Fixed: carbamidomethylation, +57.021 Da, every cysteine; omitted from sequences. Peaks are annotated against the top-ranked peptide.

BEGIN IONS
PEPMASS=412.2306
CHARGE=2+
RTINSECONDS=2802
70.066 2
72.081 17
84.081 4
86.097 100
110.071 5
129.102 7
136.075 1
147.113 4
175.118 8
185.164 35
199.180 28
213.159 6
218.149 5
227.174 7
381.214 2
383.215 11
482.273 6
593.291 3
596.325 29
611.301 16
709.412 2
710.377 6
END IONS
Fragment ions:
147.113: y_1
218.149: y_2
381.214: y_3
611.301: y_5
710.377: y_6
213.159: b_2
129.102: y_1-H2O
593.291: y_5-H2O
185.164: a_2
72.081: immonium V
84.081: immonium K-NH3
86.097: immonium L/I
136.075: immonium Y
Shortlist: {"LVETYAK": "99%"}
Mods: none
Chemical formula: C38H62N8O12
Monoisotopic mass: 822.4487 Da
Bonds covered: 5 of 6
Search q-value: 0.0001
Taxon: Pseudomonas putida
Neutral mass: 822.447 Da

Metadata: The sample material stems from Pseudomonas putida KT2440. Sample conditions: strain: PaW85 (KT2440 isogenic); material: whole cells; genotype: rluA deletion; medium: M9 glucose + casamino acids; time: mid-log phase. Proteins were proteolysed with trypsin. MS used: LTQ Orbitrap XL.